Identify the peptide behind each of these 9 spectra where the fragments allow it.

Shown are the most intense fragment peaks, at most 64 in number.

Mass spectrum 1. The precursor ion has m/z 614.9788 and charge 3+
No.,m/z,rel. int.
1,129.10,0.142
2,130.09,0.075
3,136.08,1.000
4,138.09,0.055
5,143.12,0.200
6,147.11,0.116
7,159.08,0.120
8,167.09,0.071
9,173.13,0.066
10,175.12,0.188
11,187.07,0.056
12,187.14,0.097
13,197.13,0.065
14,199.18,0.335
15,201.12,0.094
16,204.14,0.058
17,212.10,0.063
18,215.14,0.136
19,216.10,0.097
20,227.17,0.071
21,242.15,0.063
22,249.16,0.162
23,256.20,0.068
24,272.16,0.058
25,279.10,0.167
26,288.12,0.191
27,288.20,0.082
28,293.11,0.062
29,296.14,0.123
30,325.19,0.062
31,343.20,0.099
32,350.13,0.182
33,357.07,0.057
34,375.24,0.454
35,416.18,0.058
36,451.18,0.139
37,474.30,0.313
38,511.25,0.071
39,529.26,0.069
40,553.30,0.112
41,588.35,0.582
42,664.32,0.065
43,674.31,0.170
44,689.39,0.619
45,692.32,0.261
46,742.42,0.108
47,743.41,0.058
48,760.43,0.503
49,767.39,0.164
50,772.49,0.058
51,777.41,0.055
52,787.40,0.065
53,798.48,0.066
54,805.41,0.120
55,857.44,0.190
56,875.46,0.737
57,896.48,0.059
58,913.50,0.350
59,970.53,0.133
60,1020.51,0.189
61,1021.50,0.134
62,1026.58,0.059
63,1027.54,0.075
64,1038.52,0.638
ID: AGITGEYIYDATNVSLR, probability 0.99
Precursor error: -0.7 ppm; From protein: TonB-linked outer membrane protein, SusC/RagA family (SAMN05444388_10228, A0A1M5IBV6)
What each peak is:
175.12	y1
288.20	y2
375.24	y3
474.30	y4
588.35	y5
689.39	y6
760.43	y7
875.46	y8
1038.52	y9
242.15	b3
343.20	b4
529.26	b6
692.32	b7
805.41	b8
742.42	y7-H2O
743.41	y7-NH3
857.44	y8-H2O
1020.51	y9-H2O
1021.50	y9-NH3
325.19	b4-H2O
511.25	b6-H2O
674.31	b7-H2O
787.40	b8-H2O
777.41	a8
159.08	TG internal
173.13	SL-CO internal
187.07	GE internal
187.14	IT-CO internal
197.13	IT-H2O internal
201.12	SL internal
215.14	IT internal
216.10	TN internal
272.16	GIT internal
279.10	YD internal
288.12	TGE internal
293.11	EY internal
350.13	GEY internal
451.18	TGEY internal
136.08	immonium Y

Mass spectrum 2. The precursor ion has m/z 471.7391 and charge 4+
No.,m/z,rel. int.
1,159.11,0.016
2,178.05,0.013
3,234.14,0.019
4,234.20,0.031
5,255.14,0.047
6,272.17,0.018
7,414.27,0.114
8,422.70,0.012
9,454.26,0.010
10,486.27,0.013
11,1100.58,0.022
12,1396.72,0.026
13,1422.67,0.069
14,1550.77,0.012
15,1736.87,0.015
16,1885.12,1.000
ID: FSVKPVENEKDTFESK, probability 0.90
Precursor error: -2.1 ppm; From protein: Peptidase M1 membrane alanine aminopeptidase domain-containing protein (SAMN05444388_104142, A0A1M5MDU4)
What each peak is:
234.14	y2
1422.67	y12
1550.77	y13
1736.87	y15

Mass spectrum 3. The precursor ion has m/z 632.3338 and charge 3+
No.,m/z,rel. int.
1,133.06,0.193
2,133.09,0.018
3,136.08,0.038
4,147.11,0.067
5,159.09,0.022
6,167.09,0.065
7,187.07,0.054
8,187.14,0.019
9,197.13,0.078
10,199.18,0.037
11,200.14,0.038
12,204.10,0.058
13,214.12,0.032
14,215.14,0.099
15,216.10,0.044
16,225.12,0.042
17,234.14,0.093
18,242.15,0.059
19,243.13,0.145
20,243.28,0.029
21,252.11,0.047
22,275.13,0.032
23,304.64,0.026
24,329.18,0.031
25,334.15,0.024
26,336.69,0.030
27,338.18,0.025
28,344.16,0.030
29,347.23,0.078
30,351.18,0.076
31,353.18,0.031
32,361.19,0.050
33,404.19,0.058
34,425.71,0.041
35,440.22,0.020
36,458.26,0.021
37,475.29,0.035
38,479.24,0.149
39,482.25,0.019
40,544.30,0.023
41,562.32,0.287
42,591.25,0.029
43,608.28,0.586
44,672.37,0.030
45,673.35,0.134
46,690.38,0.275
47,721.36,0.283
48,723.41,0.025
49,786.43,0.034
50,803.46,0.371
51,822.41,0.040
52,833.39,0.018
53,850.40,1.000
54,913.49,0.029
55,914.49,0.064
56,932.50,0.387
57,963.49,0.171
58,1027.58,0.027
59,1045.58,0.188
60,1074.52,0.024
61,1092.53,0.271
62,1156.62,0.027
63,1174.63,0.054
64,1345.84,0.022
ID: KADYELSRNVLDGISSK, probability 0.90
Precursor error: -0.0 ppm; From protein: Predicted Zn-dependent protease (SAMN05444388_109162, A0A1M5S8M7)
What each peak is:
147.11	y1
234.14	y2
932.50	y9
200.14	b2
404.19	b7^2+
963.49	b8
482.25	b8^2+
914.49	y9-H2O
136.08	immonium Y

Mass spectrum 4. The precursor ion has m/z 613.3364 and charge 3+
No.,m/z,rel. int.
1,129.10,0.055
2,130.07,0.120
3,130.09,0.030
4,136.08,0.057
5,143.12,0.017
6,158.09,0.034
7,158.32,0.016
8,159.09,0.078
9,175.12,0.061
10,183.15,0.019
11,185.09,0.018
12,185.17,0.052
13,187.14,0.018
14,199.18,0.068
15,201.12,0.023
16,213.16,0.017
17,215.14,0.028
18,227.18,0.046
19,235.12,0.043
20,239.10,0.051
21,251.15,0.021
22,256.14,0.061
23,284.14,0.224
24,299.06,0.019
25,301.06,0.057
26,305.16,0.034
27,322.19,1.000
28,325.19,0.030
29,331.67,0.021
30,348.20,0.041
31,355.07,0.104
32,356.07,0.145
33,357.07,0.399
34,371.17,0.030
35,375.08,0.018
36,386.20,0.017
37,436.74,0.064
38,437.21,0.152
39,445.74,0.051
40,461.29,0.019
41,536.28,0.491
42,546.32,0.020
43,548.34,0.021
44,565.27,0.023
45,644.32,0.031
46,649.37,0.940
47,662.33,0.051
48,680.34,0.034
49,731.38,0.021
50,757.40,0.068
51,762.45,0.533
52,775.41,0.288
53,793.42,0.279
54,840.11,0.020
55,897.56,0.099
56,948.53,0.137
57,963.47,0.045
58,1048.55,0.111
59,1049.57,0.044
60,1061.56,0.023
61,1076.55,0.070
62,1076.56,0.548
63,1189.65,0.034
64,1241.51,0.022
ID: IPHLSGTSPWILVDFR, probability 0.99
Precursor error: -0.7 ppm
What each peak is:
175.12	y1
322.19	y2
437.21	y3
536.28	y4
649.37	y5
325.19	y5^2+
762.45	y6
948.53	y7
348.20	b3
461.29	b4
793.42	b8
445.74	b9^2+
1076.56	b10
1189.65	b11
158.09	y1-NH3
305.16	y2-NH3
775.41	b8-H2O
436.74	b9-H2O^2+
183.15	a2
1048.55	a10
185.09	SP internal
185.17	LV-CO internal
199.18	IL-CO internal
201.12	LS internal
213.16	LV internal
227.18	IL internal
235.12	PH internal
251.15	HL internal
256.14	PW-CO internal
284.14	PW internal
371.17	SPW internal
159.09	immonium W

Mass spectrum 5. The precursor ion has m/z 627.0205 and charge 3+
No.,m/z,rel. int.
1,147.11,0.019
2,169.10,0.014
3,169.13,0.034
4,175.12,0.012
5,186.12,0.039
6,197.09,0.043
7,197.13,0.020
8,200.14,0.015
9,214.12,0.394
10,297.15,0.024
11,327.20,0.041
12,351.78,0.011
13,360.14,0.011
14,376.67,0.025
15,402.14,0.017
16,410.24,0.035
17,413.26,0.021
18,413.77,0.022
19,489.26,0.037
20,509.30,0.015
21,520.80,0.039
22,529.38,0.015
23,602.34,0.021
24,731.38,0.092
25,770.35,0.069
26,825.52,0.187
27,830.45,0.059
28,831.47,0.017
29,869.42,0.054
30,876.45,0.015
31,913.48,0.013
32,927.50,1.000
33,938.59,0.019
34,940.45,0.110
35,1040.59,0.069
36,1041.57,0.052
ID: VNPKYYLLIQDKWAK, probability 0.75; else HILM(+15.99)DSGVALPAQIVLGK with an M+1 precursor, probability 0.10
More than one sequence is compatible with the scan.
What each peak is (best match):
147.11	y1
214.12	b2
602.34	b5
831.47	b13^2+
200.14	y2-H2O
197.09	b2-NH3
186.12	a2

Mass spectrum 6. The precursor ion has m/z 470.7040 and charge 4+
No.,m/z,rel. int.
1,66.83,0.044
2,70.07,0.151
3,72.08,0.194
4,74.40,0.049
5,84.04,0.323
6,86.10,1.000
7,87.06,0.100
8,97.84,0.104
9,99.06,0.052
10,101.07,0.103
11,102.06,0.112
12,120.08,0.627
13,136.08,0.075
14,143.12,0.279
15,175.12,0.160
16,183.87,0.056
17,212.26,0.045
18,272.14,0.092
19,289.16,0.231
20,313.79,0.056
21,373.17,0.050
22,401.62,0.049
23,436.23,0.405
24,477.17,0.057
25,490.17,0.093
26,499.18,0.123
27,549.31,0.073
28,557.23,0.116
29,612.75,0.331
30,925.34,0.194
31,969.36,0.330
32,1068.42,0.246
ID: FM(+15.99)NGETDNTAFKDAM(+15.99)R, probability 0.60
What each peak is:
175.12	y1
925.34	b8
84.04	immonium E-H2O
87.06	immonium N
102.06	immonium E
120.08	immonium F

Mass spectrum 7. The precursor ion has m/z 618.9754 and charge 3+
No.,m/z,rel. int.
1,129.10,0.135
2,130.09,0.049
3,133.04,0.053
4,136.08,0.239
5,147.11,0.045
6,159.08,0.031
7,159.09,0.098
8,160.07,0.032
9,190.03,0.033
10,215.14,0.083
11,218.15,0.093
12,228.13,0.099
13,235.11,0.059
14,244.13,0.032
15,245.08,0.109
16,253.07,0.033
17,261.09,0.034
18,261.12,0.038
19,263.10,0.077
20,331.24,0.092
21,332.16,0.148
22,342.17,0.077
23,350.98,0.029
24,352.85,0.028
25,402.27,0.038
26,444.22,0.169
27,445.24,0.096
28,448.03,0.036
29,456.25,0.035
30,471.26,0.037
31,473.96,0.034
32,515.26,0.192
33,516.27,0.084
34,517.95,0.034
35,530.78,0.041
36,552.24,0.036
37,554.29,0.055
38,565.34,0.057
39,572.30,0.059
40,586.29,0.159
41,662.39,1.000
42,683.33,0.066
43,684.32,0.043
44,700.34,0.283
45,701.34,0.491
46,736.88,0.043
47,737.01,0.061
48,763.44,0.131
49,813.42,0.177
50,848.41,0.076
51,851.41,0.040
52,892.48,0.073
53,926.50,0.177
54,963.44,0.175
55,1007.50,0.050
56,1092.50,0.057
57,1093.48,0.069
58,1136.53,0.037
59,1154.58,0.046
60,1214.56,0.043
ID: KDINTEFDETPYALAK, probability 0.99
Precursor error: -0.2 ppm; From protein: Ankyrin (Fjoh_4067, A5FCJ6)
What each peak is:
147.11	y1
218.15	y2
331.24	y3
402.27	y4
565.34	y5
662.39	y6
763.44	y7
892.48	y8
1007.50	y9
1154.58	y10
244.13	b2
471.26	b4
572.30	b5
701.34	b6
848.41	b7
963.44	b8
1092.50	b9
129.10	y1-H2O
130.09	y1-NH3
554.29	b5-H2O
683.33	b6-H2O
684.32	b6-NH3
342.17	b6-H2O^2+
228.13	IN internal
235.11	YA internal
245.08	DE internal
261.12	PY internal
263.10	FD internal
332.16	PYA internal
136.08	immonium Y

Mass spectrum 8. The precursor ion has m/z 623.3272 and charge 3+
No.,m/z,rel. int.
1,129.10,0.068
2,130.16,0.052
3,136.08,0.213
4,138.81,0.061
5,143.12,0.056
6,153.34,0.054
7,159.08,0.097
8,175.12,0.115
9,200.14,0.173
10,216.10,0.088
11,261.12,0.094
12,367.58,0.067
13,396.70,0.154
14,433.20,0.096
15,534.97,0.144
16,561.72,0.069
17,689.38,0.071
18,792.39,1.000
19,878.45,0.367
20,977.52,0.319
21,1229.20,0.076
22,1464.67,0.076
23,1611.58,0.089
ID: AAINAHSVNVVPYVNGDK, probability 0.60
What each peak is:
433.20	y4
792.39	y7
396.70	y7^2+
878.45	b9
977.52	b10
129.10	y1-H2O
261.12	PY internal
136.08	immonium Y

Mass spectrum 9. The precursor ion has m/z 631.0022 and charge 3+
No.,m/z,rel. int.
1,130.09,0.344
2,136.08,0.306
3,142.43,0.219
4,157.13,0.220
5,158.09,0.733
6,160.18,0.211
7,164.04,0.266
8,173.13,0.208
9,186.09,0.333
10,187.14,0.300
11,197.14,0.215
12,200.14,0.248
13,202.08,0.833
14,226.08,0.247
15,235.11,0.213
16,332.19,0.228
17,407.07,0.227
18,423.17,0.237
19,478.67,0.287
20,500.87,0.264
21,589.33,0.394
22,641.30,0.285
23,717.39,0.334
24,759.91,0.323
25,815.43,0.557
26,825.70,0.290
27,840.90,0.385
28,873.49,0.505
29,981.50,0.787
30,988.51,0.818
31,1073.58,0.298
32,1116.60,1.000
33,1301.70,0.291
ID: QDSFIAIKDGVQGSLNAK, probability 0.90
Precursor error: +0.0 ppm; From protein: Uncharacterized protein (SAMN05444388_103401, A0A1M5LAX0)
What each peak is:
332.19	y3
589.33	y6
717.39	y7
988.51	y10
1116.60	y11
130.09	y1-NH3
200.14	y2-H2O
226.08	b2-H2O

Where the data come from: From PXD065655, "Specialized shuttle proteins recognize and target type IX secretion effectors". The sample material stems from Flavobacterium johnsoniae. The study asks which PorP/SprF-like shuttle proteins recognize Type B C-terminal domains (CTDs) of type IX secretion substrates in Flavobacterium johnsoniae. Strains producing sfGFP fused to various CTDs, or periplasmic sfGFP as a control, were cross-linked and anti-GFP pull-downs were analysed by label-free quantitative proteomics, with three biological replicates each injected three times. Protease: trypsin. Acquired on Q Exactive Plus. Fragments with a clear isotope pattern were recalculated as singly charged ions.